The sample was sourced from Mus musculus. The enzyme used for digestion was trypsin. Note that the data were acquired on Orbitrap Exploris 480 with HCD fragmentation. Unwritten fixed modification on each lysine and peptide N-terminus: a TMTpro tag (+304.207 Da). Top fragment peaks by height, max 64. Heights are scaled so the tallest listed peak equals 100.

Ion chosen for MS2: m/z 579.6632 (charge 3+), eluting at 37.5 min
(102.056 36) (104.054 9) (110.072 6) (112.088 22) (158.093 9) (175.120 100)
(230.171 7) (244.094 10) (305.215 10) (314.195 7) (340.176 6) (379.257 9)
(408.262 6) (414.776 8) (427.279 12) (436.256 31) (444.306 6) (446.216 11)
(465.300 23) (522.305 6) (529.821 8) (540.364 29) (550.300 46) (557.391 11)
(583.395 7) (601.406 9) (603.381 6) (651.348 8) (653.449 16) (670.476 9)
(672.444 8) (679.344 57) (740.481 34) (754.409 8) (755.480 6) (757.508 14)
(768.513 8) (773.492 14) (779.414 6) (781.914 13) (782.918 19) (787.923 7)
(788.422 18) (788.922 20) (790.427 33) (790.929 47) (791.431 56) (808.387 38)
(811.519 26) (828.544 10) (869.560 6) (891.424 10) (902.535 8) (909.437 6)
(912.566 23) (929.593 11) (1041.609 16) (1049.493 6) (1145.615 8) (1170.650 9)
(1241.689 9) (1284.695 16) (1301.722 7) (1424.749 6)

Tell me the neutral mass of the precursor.
First m/z − 1.00728, then × 3: 1735.968 Da.

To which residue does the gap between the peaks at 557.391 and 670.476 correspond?
It works out to 113.085, which fits leucine or isoleucine (L/I) (residue mass 113.084).

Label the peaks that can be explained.
175.120,y1
444.306,y3
557.391,y4
670.476,y5
757.508,y6
379.257,y6++
828.544,y7
414.776,y7++
929.593,y8
465.300,y8++
529.821,y9++
1301.722,y11
436.256,b1
550.300,b2
679.344,b3
808.387,b4
909.437,b5
158.093,y1-NH3
314.195,y2-NH3
427.279,y3-NH3
540.364,y4-NH3
653.449,y5-NH3
740.481,y6-NH3
811.519,y7-NH3
912.566,y8-NH3
1041.609,y9-NH3
1170.650,y10-NH3
1284.695,y11-NH3
891.424,b5-H2O
1049.493,b7-H2O
408.262,a1
522.305,a2
651.348,a3
244.094,internal NE
102.056,imm(E)
104.054,imm(M)
112.088,imm(R-NH3)
305.215,cleaved tag

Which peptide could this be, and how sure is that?
  MNEETASLLLRR, probability 99%

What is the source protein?
Carboxylesterase 1C (Ces1c, P23953), residues 360 to 371; it is shared, with other genes numbering 1.

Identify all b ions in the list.
b1, b2, b3, b4 and b5.

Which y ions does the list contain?
y1, y3, y4, y5, y6, y7, y8, y9 and y11.

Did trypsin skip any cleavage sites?
The chain stayed uncut after R11, which makes 1.